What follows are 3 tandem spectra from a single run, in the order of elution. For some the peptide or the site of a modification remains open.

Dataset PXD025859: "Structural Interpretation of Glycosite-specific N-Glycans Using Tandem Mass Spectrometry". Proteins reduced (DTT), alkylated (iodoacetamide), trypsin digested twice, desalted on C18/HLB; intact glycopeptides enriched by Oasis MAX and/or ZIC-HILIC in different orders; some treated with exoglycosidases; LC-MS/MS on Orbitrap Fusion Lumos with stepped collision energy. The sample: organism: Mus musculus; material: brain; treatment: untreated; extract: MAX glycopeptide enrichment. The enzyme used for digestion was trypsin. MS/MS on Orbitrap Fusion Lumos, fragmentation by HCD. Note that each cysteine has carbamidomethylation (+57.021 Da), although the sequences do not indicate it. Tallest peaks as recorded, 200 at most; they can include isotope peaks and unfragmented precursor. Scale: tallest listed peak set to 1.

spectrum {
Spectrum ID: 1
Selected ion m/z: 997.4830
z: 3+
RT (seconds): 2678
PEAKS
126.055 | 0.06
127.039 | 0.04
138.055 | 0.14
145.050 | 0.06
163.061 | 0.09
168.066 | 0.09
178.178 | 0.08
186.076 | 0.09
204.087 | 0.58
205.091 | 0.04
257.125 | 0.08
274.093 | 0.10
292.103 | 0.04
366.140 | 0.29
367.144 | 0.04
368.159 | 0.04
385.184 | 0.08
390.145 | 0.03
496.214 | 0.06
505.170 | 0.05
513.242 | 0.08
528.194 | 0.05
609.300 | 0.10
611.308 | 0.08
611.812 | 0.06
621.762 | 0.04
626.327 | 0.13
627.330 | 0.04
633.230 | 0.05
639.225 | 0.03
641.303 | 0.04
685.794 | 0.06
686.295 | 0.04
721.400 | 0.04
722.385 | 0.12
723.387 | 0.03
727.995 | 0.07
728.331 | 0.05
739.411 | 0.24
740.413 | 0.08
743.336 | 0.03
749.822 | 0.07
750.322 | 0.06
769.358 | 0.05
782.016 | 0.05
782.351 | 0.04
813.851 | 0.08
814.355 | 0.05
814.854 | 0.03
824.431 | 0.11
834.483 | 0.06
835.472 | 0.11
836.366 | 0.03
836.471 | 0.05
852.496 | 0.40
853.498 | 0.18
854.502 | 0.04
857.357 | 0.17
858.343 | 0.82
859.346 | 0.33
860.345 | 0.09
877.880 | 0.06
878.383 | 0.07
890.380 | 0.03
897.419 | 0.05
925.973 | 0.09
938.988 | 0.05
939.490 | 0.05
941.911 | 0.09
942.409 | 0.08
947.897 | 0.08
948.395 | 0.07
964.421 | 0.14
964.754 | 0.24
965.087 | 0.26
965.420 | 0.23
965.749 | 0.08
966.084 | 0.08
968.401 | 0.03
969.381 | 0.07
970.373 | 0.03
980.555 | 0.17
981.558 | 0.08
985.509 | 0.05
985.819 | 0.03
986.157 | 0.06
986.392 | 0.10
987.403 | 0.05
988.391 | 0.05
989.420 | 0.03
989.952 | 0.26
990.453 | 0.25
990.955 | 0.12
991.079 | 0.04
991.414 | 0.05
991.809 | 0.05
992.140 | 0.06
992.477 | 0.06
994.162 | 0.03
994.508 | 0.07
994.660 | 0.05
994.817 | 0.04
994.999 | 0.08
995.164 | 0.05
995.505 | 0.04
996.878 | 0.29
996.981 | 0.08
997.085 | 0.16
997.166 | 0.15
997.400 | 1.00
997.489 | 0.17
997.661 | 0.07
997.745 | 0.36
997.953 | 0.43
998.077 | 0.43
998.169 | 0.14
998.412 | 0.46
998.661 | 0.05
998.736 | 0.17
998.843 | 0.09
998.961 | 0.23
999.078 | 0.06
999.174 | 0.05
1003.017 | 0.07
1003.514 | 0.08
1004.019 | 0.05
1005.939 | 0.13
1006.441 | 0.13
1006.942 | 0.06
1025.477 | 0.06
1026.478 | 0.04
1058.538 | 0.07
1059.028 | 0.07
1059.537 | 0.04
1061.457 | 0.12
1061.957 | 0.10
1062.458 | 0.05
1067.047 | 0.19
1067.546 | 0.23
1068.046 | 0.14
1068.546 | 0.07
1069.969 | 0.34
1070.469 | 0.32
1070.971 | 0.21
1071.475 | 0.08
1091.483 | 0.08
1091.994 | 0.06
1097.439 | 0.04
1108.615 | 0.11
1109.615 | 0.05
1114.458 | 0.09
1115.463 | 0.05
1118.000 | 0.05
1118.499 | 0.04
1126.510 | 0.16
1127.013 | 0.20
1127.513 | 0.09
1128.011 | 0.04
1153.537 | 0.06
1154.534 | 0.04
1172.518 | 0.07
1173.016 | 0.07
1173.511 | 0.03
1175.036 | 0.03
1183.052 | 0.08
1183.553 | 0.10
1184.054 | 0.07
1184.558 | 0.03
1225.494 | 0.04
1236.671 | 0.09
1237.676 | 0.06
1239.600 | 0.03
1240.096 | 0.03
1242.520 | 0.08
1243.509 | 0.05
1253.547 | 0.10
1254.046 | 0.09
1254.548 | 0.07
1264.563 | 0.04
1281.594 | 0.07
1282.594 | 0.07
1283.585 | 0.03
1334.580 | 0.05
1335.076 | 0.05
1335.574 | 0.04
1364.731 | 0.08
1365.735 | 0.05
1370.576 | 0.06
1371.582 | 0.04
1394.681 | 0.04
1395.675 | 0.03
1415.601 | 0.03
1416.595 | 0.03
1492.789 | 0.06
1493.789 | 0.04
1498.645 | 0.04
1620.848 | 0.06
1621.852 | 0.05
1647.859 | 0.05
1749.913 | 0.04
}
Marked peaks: 390.15: y3 +HM(+15.99)S, 505.17: y4 +N(+0.98), 633.23: y5 +Q, 858.34: y7 +PQ, 1114.46: y9 +QQ, 1242.52: y10 +Q, 621.76: y10++, 1370.58: y11 +Q, 685.79: y11++, 1498.65: y12 +Q, 749.82: y12++, 813.85: y13++ +Q, 877.88: y14++ +Q, 941.91: y15++ +Q, 1005.94: y16++ +Q, 1069.97: y17++ +Q, 1126.51: y18++ +I, 1183.05: y19++ +L, 1239.60: y20++ +L, 257.13: b2 +QQ, 385.18: b3 +Q, 513.24: b4 +Q, 626.33: b5 +L, 739.41: b6 +L, 852.50: b7 +I, 980.56: b8 +Q, 1108.62: b9 +Q, 1236.67: b10 +Q, 1364.73: b11 +Q, 1492.79: b12 +Q, 1620.85: b13 +Q, 969.38: y8-NH3, 1097.44: y9-NH3, 1225.49: y10-NH3, 1061.46: y17-NH3++, 1118.00: y18-NH3++, 368.16: b3-NH3, 496.21: b4-NH3, 609.30: b5-NH3, 721.40: b6-H2O, 722.39: b6-NH3, 834.48: b7-H2O, 835.47: b7-NH3, 991.81: p-NH3+++, 627.33: b5 iso1, 686.30: y11++ iso1, 723.39: b6-NH3 iso1, 740.41: b6 iso1, 750.32: y12++ iso1, 814.36: y13++ iso1, 814.85: y13++ iso2, 836.47: b7-NH3 iso1, 853.50: b7 iso1, 854.50: b7 iso2, 859.35: y7 iso1, 860.35: y7 iso2, 878.38: y14++ iso1, 942.41: y15++ iso1, 981.56: b8 iso1, 992.14: p-NH3+++ iso1, 992.48: p-NH3+++ iso2, 1006.44: y16++ iso1, 1006.94: y16++ iso2, 1061.96: y17-NH3++ iso1, 1062.46: y17-NH3++ iso2, 1070.47: y17++ iso1, 1070.97: y17++ iso2, 1071.48: y17++ iso3, 1109.62: b9 iso1, 1115.46: y9 iso1, 1118.50: y18-NH3++ iso1, 1127.01: y18++ iso1, 1127.51: y18++ iso2, 1128.01: y18++ iso3, 1183.55: y19++ iso1, 1184.05: y19++ iso2, 1184.56: y19++ iso3, 1237.68: b10 iso1, 1240.10: y20++ iso1, 1365.74: b11 iso1, 1371.58: y11 iso1, 1493.79: b12 iso1, 1621.85: b13 iso1
Suggested sequence: QQQQLLIQQQQQQQQQQPQQN(+0.98)HM(+15.99)S - 90%; alternatively QQQQLLIQQQQQQQQQQPQQ(+0.98)NHM(+15.99)S - 5%
Same sequence; the site is what is uncertain.
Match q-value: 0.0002 | Species: Mus musculus | Measured neutral mass: 2989.427 Da | Residues the ladder does not order: P18-Q19, H22-S24

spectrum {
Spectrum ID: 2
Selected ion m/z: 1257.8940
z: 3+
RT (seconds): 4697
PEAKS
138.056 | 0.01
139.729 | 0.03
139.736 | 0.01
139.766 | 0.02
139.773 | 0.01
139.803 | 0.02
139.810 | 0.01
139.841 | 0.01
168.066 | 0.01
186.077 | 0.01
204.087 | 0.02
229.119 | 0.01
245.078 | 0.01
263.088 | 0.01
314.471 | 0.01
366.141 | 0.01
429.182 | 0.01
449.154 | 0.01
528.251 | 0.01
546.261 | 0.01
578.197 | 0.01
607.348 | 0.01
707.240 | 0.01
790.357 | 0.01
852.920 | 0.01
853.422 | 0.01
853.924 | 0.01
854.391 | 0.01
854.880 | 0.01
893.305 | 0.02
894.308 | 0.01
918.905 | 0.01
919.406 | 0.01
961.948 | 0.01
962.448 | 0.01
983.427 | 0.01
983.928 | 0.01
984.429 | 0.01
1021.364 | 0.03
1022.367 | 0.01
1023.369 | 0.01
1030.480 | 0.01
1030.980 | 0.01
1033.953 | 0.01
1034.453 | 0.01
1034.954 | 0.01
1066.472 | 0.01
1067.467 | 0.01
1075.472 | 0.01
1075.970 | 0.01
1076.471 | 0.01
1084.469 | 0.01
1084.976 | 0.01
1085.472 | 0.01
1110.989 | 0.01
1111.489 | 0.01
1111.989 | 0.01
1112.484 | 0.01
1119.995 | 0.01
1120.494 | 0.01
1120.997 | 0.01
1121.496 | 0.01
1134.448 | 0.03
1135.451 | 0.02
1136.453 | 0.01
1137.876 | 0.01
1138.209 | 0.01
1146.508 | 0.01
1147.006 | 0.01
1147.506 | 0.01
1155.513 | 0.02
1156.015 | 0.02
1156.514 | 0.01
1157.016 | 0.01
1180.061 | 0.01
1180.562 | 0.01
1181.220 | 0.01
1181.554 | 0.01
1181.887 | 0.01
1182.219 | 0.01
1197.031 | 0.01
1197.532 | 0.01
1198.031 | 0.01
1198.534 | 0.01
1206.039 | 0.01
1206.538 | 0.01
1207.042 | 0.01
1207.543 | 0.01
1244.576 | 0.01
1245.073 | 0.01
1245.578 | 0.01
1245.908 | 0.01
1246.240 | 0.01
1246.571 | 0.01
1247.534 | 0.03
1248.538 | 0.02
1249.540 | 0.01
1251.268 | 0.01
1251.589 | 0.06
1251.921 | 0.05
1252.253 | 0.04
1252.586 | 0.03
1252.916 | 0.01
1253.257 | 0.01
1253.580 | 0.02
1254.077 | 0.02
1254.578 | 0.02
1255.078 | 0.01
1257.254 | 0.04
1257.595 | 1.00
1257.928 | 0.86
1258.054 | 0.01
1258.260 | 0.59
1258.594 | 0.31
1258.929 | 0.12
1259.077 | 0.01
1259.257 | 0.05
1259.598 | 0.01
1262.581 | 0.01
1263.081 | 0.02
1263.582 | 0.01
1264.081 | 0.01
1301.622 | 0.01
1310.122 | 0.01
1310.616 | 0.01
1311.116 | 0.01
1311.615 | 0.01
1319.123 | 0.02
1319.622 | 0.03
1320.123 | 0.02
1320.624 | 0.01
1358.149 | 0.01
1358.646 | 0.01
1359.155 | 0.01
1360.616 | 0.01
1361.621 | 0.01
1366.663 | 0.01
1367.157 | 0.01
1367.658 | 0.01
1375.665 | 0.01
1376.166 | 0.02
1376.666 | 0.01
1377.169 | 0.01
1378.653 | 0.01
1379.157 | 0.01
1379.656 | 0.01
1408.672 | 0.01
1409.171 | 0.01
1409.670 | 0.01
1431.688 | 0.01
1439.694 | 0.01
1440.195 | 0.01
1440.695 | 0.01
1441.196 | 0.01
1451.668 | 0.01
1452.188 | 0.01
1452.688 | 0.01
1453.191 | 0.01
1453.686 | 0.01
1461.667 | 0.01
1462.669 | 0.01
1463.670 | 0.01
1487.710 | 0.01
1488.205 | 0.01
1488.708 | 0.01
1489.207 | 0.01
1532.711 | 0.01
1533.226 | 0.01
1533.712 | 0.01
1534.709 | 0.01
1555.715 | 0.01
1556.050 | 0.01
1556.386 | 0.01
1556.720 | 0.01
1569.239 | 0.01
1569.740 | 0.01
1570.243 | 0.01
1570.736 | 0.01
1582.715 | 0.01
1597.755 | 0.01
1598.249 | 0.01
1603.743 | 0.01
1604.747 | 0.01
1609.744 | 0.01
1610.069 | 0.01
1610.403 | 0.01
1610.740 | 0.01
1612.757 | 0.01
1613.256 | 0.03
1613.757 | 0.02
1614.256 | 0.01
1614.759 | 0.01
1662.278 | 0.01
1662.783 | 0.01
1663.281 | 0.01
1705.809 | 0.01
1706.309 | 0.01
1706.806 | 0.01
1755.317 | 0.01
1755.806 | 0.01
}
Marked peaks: 263.09: y2 +ED, 449.15: y4 +GE, 578.20: y5 +E, 707.24: y6 +E, 893.31: y8 +GE, 1021.36: y9 +Q, 1134.45: y10 +L, 1247.53: y11 +L, 1360.62: y12 +L, 1461.67: y13 +T, 1532.71: y14 +A, 1603.74: y15 +A, 1067.47: b9, 790.36: b13++, 854.39: b14++ +Q, 918.91: b15++ +E, 983.43: b16++ +E, 1033.95: b17++ +T, 1084.47: b18++ +T, 1120.00: b19++ +A, 1155.51: b20++ +A, 1206.04: b21++ +T, 1262.58: b22++ +L, 1319.12: b23++ +L, 1375.67: b24++ +L, 1439.69: b25++ +Q, 245.08: y2-H2O, 1075.47: b18-H2O++, 1110.99: b19-H2O++, 1111.49: b19-NH3++, 1146.51: b20-H2O++, 1147.01: b20-NH3++, 1197.03: b21-H2O++, 1310.12: b23-H2O++, 1366.66: b24-H2O++, 894.31: y8 iso1, 919.41: b15++ iso1, 983.93: b16++ iso1, 984.43: b16++ iso2, 1022.37: y9 iso1, 1023.37: y9 iso2, 1034.45: b17++ iso1, 1034.95: b17++ iso2, 1075.97: b18-H2O++ iso1, 1076.47: b18-H2O++ iso2, 1084.98: b18++ iso1, 1085.47: b18++ iso2, 1111.99: b19-NH3++ iso1, 1112.48: b19-NH3++ iso2, 1120.49: b19++ iso1, 1121.00: b19++ iso2, 1121.50: b19++ iso3, 1135.45: y10 iso1, 1136.45: y10 iso2, 1147.51: b20-NH3++ iso1, 1156.02: b20++ iso1, 1156.51: b20++ iso2, 1157.02: b20++ iso3, 1197.53: b21-H2O++ iso1, 1198.03: b21-H2O++ iso2, 1198.53: b21-H2O++ iso3, 1206.54: b21++ iso1, 1207.04: b21++ iso2, 1207.54: b21++ iso3, 1248.54: y11 iso1, 1249.54: y11 iso2, 1263.08: b22++ iso1, 1263.58: b22++ iso2, 1264.08: b22++ iso3, 1310.62: b23-H2O++ iso1, 1311.12: b23-H2O++ iso2, 1311.62: b23-H2O++ iso3, 1319.62: b23++ iso1, 1320.12: b23++ iso2, 1320.62: b23++ iso3, 1361.62: y12 iso1, 1367.16: b24-H2O++ iso1, 1367.66: b24-H2O++ iso2, 1376.17: b24++ iso1, 1376.67: b24++ iso2, 1377.17: b24++ iso3, 1440.20: b25++ iso1, 1440.70: b25++ iso2, 1441.20: b25++ iso3, 1462.67: y13 iso1, 1463.67: y13 iso2, 1533.71: y14 iso1, 1534.71: y14 iso2, 1604.75: y15 iso1
Suggested sequence: AACEQ(+0.98)LHQQQQQQQEETTAATLLLQGEEEGEED isolated at M+1 - 90%
Species: Mus musculus | Measured neutral mass: 3770.660 Da (M+1 peak) | Residues the ladder does not order: A1-Q9, G26-E27, G30-E31, E32-D33

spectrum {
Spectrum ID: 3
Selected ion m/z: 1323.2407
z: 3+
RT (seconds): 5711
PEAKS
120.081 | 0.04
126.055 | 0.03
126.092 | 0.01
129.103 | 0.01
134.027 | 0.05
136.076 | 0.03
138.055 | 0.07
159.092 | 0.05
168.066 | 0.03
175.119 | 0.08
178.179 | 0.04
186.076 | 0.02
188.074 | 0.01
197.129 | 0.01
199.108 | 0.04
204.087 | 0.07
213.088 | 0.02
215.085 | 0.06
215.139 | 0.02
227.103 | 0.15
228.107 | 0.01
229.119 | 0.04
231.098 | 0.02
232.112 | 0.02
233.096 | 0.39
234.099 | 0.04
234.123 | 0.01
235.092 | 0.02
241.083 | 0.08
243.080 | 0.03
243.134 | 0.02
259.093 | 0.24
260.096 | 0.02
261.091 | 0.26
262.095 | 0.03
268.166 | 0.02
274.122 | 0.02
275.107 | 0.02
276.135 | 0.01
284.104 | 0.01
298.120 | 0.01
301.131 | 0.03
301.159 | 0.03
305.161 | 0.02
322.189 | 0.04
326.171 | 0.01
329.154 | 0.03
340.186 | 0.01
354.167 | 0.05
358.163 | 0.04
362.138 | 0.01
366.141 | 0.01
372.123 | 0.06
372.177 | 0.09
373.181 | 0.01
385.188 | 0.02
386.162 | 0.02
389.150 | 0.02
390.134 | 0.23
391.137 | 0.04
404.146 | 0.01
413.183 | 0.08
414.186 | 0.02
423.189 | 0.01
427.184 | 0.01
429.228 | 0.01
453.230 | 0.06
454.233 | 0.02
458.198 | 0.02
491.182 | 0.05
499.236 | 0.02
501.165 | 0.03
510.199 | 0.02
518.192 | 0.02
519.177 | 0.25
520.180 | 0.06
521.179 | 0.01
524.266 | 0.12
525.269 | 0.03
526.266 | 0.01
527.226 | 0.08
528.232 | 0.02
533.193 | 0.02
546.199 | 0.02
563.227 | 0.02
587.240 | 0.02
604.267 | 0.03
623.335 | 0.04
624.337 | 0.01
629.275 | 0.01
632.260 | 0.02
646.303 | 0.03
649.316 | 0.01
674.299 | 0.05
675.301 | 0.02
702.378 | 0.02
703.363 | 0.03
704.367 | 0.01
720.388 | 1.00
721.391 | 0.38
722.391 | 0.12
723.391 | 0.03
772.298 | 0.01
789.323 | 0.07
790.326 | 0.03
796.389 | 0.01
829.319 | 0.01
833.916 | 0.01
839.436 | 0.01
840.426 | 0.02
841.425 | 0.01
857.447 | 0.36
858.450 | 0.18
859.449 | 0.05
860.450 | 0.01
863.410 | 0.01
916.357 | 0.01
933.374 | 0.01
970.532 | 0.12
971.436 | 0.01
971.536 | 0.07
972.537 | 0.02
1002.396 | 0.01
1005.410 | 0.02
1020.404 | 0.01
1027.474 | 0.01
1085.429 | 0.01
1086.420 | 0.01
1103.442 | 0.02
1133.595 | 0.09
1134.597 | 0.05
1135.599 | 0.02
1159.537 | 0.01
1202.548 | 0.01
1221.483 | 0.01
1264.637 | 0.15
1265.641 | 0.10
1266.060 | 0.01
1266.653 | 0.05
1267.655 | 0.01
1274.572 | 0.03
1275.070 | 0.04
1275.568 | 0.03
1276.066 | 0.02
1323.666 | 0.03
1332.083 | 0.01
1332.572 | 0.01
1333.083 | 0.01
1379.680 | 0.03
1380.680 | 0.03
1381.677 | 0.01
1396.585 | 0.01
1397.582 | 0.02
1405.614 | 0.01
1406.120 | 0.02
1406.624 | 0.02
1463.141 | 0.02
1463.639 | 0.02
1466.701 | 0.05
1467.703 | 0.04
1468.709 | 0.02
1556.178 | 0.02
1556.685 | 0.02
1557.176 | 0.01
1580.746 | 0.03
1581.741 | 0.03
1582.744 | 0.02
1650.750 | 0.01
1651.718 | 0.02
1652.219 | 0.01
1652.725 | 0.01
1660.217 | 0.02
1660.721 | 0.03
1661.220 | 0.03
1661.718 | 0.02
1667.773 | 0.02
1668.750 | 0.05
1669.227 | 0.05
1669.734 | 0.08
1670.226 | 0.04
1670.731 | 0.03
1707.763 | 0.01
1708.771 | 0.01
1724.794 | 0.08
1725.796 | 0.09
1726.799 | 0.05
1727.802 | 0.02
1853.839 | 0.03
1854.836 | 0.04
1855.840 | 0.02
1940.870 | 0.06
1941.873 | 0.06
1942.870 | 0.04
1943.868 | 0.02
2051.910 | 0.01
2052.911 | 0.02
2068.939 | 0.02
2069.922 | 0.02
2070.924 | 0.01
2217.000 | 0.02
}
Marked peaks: no ion series assigned
Suggested sequence: unidentified
Measured neutral mass: 3966.700 Da